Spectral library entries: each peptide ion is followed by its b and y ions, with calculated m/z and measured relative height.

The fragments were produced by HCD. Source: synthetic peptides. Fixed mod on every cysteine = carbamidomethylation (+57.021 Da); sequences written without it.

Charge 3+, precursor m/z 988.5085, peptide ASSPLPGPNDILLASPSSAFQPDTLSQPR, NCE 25
175.119 27 y1
272.172 185 y2
343.161 32 b4
400.230 25 y3
456.245 191 b5
457.241 174 y8^2
487.262 88 y4
600.346 25 y5
673.839 27 y12^2
701.394 50 y6
717.355 31 y13^2
765.881 289 y14^2
809.397 110 y15^2
821.415 24 b9
913.474 999 y8
1041.532 210 y9
1162.610 115 b12
1188.601 249 y10
1254.640 296 y24^2
1259.638 77 y11
1275.694 121 b13
1346.731 138 b14
1433.763 188 b15
1530.755 162 y14
1617.787 78 y15

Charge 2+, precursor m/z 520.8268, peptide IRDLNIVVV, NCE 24
118.086 57 y1
217.155 407 y2
270.192 3 b2
306.677 7 b5^2
316.223 14 y3
363.219 175 b6^2
412.753 415 b7^2
462.287 123 b8^2
498.303 3 b4
612.346 85 b5
725.430 498 b6
824.499 999 b7
923.567 175 b8

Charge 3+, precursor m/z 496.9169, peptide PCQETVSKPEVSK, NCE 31
147.113 222 y1
234.145 231 y2
258.091 239 b2
280.158 179 y5^2
333.213 146 y3
344.205 33 y6^2
386.149 161 b3
387.721 117 y7^2
437.256 25 y8^2
462.256 38 y4
487.779 109 y9^2
515.192 316 b4
552.301 61 y10^2
559.309 999 y5
578.769 60 b10^2
616.240 260 b5
616.330 180 y11^2
671.819 37 b12^2
687.404 73 y6
696.345 582 y12^2
715.308 116 b6
774.436 450 y7
802.340 79 b7
873.504 61 y8
930.435 28 b8
974.552 63 y9
1103.594 49 y10

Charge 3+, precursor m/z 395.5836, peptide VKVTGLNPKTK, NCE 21
147.113 20 y1
228.171 158 b2
237.158 75 y4^2
248.160 28 y2
294.179 45 y5^2
299.700 9 b6^2
327.239 48 b3
350.721 10 y6^2
356.721 39 b7^2
376.255 11 y3
379.232 68 y7^2
428.287 10 b4
429.756 353 y8^2
473.308 229 y4
479.290 999 y9^2
485.308 30 b5
519.819 10 b10^2
543.338 278 y10^2
587.351 88 y5
598.392 69 b6
700.435 14 y6
712.435 16 b7
757.457 127 y7
858.504 60 y8
957.573 6 y9

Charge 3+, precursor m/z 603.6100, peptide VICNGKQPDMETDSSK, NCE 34
147.113 469 y1
213.160 224 b2
234.145 115 y2
321.177 227 y3
373.190 103 b3
505.211 127 y9^2
537.251 192 y5
666.294 155 y6
718.820 102 y13^2
797.335 267 y7
798.835 314 y14^2
912.362 117 y8
1009.414 999 y9
1137.473 109 y10

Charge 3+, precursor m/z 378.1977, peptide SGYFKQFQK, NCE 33
145.061 411 b2
147.113 999 y1
275.171 390 y2
308.124 99 b3
339.700 166 y5^2
413.235 263 y6^2
422.240 608 y3
494.766 45 y7^2
523.277 65 y8^2
550.298 555 y4
678.393 690 y5
825.462 423 y6